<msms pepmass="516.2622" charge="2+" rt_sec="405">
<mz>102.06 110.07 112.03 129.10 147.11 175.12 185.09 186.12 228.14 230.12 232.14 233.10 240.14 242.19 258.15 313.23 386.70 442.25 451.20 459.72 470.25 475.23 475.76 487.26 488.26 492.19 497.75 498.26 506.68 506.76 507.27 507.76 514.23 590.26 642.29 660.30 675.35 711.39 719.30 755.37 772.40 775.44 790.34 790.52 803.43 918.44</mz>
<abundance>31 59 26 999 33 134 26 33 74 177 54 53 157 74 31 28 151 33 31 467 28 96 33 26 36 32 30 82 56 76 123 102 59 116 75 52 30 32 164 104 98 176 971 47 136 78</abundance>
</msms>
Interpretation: IKAEDNEGR
Estimated confidence: secure
Mods: none
Monoisotopic mass: 1030.5043 Da
Precursor error: +5.3 ppm
Matched intensity: 45%
Bond coverage: 7 of 8
From protein: 4-hydroxy-3-methylbut-2-enyl diphosphate reductase (ispH, A0A1M6HHQ0)
Precursor neutral mass: 1030.510 Da
Assigned peaks: imm(E) = 102.06, y1 = 175.12, y2 = 232.14, b2 = 242.19, b3 = 313.23, y8-NH3++ = 451.20, y8++ = 459.72, y4 = 475.23, precursor-H2O++ = 507.27, precursor-NH3++ = 507.76, y5 = 590.26, y6 = 719.30, y7 = 790.34, y8 = 918.44

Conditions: The analysed material came from Desulfofundulus sp. TPOSR. Conditions of this sample: strain: TPOSR (DSM 110707); genome: GCF_011393055.1; material: cells; treatment: methanol (20 mM) as electron donor; time: mid-exponential phase. Digestion was done with trypsin. These are HCD spectra acquired on Orbitrap Exploris 480.